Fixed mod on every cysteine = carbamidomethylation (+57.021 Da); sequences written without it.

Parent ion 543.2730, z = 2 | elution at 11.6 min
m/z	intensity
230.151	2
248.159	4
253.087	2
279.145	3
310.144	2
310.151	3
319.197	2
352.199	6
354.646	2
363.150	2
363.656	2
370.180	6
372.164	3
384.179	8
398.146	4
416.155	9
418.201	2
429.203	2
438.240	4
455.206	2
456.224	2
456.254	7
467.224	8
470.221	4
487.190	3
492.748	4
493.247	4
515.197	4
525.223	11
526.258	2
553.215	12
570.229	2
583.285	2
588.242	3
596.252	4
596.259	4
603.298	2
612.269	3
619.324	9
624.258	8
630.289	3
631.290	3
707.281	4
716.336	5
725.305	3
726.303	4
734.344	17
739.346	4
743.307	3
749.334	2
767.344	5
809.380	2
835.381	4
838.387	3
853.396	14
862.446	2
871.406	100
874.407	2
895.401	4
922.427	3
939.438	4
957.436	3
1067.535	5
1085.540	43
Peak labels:
248.159	y2
319.197	y3
456.254	y4
619.324	y5
734.344	y6
871.406	y7
492.748	y8^2
352.199	b3
467.224	b4
630.289	b5
767.344	b6
384.179	b6^2
838.387	b7
939.438	b8
470.221	b8^2
230.151	y2-H2O
438.240	y4-H2O
716.336	y6-H2O
853.396	y7-H2O
612.269	b5-H2O
749.334	b6-H2O
1085.540	p
310.151	HAT internal
372.164	YHA internal
416.155	HDY internal
553.215	HDYH internal
493.247	y8^2 isotope
Assignment: TIHDYHATK (prob. 0.99)
Molecular formula: C48H72N14O15
Error: +1.2 ppm
Intensity explained: 70%
Bond coverage: 8 of 8
From protein: Probable peptidoglycan D,D-transpeptidase FtsI (ftsI, B8H0A0)
Organism: Caulobacter vibrioides

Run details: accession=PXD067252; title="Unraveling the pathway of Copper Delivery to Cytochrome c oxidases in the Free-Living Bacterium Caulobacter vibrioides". Species of origin: Caulobacter vibrioides NA1000. Enzyme: trypsin. The instrument was timsTOF Pro.